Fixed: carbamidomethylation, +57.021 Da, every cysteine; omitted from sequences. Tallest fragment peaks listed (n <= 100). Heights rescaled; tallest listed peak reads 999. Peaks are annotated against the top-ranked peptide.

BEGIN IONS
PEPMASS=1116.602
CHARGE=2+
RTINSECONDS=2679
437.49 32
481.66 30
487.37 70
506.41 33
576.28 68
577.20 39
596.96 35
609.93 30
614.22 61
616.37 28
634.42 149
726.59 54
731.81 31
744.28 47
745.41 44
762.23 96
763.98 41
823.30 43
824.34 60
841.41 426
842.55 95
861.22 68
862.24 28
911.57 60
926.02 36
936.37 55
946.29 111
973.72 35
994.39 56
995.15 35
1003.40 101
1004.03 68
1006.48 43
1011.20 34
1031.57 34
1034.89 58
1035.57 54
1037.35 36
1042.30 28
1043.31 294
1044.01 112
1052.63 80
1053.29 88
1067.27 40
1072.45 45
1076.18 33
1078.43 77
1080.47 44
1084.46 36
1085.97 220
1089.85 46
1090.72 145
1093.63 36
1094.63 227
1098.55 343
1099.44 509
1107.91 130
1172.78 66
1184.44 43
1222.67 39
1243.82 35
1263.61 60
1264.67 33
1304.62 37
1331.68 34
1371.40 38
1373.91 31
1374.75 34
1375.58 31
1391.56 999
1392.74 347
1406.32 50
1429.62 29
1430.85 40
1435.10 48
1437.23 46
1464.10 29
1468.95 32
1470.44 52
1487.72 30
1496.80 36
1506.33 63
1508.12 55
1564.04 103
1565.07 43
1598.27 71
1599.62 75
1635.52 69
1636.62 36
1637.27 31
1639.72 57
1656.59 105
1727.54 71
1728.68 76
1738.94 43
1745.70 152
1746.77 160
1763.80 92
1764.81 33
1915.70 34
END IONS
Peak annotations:
ion	m/z
y4	487.37
y5-H2O	616.37
y5	634.42
y6-H2O	744.28
y6	762.23
b7-H2O	823.30
b7-NH3	824.34
b7	841.41
b7 iso1	842.55
y16^2	946.29
y17^2	1003.40
b18^2	1044.01
b10-H2O	1080.47
b10	1098.55
y12-NH3	1374.75
y12-NH3 iso1	1375.58
y12	1391.56
y12 iso1	1392.74
b15 or y15-H2O	1745.70
y15	1763.80
y15 iso1	1764.81
Interpretation: VQLKQEDGSLCLVQFPSRK
Confidence in the match: confident
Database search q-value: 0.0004
Protein: Signal recognition particle 19 kDa protein (SRP19, P09132)
Residues: 84-102
Taxon: Homo sapiens
Observed mass: 2231.189 Da
Residues the ladder does not order: V1-Q2, Q5-D7, G8-L10, C11-V13, P16-R18

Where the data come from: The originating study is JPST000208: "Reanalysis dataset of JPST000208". The sample was taken from Homo sapiens. Experimental condition: material: cultured cells; health: colorectal cancer; mixed cell lines: SW480 (non-metastatic) and SW620 (metastatic). The proteins had been digested by trypsin. Spectrometer: LTQ Orbitrap Velos. Expect fragment mass errors of up to 0.5 m/z.